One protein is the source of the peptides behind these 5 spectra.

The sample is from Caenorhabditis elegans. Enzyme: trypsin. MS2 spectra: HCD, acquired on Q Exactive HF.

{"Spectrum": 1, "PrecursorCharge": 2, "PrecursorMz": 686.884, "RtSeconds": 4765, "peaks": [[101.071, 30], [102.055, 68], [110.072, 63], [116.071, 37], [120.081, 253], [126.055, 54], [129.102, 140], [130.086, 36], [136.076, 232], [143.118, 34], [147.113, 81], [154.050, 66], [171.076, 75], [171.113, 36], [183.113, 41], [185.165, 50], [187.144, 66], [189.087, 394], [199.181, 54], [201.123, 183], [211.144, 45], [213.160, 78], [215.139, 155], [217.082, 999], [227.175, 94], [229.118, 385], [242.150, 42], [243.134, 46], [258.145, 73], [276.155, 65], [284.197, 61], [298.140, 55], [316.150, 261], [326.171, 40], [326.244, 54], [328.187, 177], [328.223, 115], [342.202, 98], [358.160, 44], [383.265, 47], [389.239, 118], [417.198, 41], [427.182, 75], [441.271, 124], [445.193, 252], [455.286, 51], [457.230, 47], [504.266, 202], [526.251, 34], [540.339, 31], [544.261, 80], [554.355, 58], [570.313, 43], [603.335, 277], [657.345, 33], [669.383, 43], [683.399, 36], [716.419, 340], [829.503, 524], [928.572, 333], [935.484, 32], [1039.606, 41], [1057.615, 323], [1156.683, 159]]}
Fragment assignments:
147.113 → y1
276.155 → y2
389.239 → y3
504.266 → y4
603.335 → y5
716.419 → y6
829.503 → y7
928.572 → y8
1057.615 → y9
1156.683 → y10
217.082 → b2
316.150 → b3
445.193 → b4
544.261 → b5
657.345 → b6
129.102 → y1-H2O
130.086 → y1-NH3
258.145 → y2-H2O
1039.606 → y9-H2O
298.140 → b3-H2O
427.182 → b4-H2O
526.251 → b5-H2O
189.087 → a2
417.198 → a4
185.165 → int. VL-CO
199.181 → int. LI-CO
201.123 → int. EV-CO
213.160 → int. VL
215.139 → int. LE-CO
227.175 → int. LI
229.118 → int. EV
243.134 → int. LE
326.244 → int. VLI
328.187 → int. VEV
342.202 → int. EVL
358.160 → int. EVE
441.271 → int. VEVL
455.286 → int. EVLI
457.230 → int. EVEV
102.055 → immonium E
ID: SEVEVLIVDLEK
Estimated confidence: almost certain
Alternative assignments: none in contention

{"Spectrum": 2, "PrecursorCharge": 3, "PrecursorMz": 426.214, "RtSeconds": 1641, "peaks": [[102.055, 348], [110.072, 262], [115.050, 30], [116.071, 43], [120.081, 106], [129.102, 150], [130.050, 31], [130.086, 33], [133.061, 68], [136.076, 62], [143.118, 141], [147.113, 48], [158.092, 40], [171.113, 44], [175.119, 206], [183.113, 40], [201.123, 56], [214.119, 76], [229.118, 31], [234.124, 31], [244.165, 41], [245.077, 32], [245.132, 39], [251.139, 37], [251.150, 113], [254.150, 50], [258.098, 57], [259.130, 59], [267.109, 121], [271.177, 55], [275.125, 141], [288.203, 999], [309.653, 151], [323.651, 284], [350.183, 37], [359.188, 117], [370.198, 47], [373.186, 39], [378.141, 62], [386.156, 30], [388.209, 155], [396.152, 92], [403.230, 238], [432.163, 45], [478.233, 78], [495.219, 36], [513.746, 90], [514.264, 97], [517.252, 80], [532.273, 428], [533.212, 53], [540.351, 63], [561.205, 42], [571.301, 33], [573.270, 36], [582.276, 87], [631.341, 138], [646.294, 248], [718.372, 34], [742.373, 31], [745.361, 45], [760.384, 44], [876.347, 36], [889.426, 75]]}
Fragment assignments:
175.119 → y1
288.203 → y2
403.230 → y3
532.273 → y4
631.341 → y5
760.384 → y6
889.426 → y7
513.746 → y8 2+
582.276 → y9 2+
251.150 → b2
388.209 → b3
517.252 → b4
259.130 → b4 2+
646.294 → b5
323.651 → b5 2+
745.361 → b6
373.186 → b6 2+
495.219 → b8 2+
158.092 → y1-NH3
271.177 → y2-NH3
514.264 → y4-H2O
742.373 → y6-H2O
573.270 → y9-H2O 2+
370.198 → b3-H2O
201.123 → int. EV-CO
229.118 → int. EV
245.077 → int. ED
267.109 → int. HE
275.125 → int. HH
378.141 → int. HEE-H2O
396.152 → int. HEE
533.212 → int. HHEE
102.055 → immonium E
110.072 → immonium H
ID: LHHEEVEDLR
Estimated confidence: almost certain
Alternative assignments: none in contention

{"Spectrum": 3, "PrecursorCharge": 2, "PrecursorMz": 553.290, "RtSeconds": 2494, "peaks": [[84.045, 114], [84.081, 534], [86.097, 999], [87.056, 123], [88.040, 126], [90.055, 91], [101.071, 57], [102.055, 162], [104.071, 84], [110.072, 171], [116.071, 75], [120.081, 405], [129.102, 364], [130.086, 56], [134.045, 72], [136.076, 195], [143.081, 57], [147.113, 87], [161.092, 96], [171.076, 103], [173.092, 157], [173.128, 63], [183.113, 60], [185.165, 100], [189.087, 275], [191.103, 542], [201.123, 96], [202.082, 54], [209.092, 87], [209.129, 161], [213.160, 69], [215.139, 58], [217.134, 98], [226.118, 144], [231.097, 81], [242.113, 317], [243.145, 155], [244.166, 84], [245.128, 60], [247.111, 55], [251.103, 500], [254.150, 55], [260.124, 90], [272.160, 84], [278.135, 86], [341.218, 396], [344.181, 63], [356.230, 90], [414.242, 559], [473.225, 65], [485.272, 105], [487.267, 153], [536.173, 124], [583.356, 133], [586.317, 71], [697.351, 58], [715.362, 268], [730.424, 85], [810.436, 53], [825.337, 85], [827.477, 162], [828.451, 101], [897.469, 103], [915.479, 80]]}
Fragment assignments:
90.055 → y1
191.103 → y2
278.135 → y3
243.145 → b2
356.230 → b3
485.272 → b4
586.317 → b5
715.362 → b6
828.451 → b7
915.479 → b8
173.092 → y2-H2O
260.124 → y3-H2O
487.267 → y9-H2O 2+
226.118 → b2-NH3
697.351 → b6-H2O
810.436 → b7-H2O
897.469 → b8-H2O
87.056 → a1
344.181 → int. LET
473.225 → int. LETE
84.045 → immonium E-H2O
84.081 → immonium K-NH3
86.097 → immonium L/I
102.055 → immonium E
ID: NKLETELSTA
Estimated confidence: almost certain
Alternative assignments: none in contention

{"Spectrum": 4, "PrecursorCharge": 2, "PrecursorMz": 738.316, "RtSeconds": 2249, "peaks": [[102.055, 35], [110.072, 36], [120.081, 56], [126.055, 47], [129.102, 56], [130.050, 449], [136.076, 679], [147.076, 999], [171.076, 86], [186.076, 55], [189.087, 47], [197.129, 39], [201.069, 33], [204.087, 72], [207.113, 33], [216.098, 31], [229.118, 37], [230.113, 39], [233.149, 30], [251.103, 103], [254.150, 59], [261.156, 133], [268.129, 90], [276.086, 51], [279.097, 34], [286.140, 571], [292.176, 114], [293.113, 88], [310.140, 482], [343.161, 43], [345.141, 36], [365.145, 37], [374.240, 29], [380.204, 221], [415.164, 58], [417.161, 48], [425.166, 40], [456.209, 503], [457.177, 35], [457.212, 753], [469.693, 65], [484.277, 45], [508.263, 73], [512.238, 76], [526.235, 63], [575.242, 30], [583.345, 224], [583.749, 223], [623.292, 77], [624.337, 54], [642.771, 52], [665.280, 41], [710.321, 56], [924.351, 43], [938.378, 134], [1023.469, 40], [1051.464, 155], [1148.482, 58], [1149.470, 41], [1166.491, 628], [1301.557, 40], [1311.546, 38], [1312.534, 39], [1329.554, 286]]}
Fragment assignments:
147.076 → y1
310.140 → y2
425.166 → y3
380.204 → b2
508.263 → b3
623.292 → b4
710.321 → b5
938.378 → b6
469.693 → b6 2+
1051.464 → b7
526.235 → b7 2+
1166.491 → b8
583.749 → b8 2+
1329.554 → b9
665.280 → b9 2+
130.050 → y1-NH3
293.113 → y2-NH3
1148.482 → b8-H2O
1149.470 → b8-NH3
1311.546 → b9-H2O
1312.534 → b9-NH3
1023.469 → a7
1301.557 → a9
229.118 → int. LD
251.103 → int. DY-CO
279.097 → int. DY
457.177 → int. C[Nethylmaleimide]LD
110.072 → immonium H
136.076 → immonium Y
ID: K[GG]HQDSC[Nethylmaleimide]LDYQ
Estimated confidence: almost certain
Alternative assignments: none in contention

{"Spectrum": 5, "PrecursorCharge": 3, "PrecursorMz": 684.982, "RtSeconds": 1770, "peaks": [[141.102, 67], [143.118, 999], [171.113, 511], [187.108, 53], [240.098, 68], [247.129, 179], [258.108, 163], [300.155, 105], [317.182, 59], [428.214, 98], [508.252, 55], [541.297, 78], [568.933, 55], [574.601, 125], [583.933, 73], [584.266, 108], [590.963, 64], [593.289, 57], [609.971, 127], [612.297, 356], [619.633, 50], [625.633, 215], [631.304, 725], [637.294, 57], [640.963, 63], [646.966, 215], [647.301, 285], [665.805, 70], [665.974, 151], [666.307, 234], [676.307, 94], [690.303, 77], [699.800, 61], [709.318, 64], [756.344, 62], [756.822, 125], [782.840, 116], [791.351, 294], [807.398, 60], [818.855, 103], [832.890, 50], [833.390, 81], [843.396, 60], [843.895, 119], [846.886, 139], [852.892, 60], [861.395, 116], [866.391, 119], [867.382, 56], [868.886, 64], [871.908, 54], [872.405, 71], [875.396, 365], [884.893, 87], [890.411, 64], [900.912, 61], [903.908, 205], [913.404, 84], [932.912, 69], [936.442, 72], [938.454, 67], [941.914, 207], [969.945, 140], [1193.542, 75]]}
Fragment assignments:
247.129 → y2
756.822 → y11 2+
941.914 → y14 2+
171.113 → b2
300.155 → b3
428.214 → b4
541.297 → b5
807.398 → b7
936.442 → b8
1193.542 → b10
665.805 → b11 2+
709.318 → b12 2+
782.840 → b13 2+
903.908 → b14 2+
868.886 → y13-NH3 2+
932.912 → y14-H2O 2+
143.118 → a2
508.252 → int. EQLH
ID: AVEQLHEEQEHSM[Oxidation]K[GG]ID
Estimated confidence: almost certain
Alternative assignments: none in contention

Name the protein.
Paramyosin (unc-15, P10567).

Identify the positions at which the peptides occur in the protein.
KHQDSCLDYQ (122-131), LHHEEVEDLR (308-317), SEVEVLIVDLEK (350-361), NKLETELSTA (656-665), AVEQLHEEQEHSMKID (693-708).

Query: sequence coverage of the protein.
covered=58; length=872 residues; coverage=7%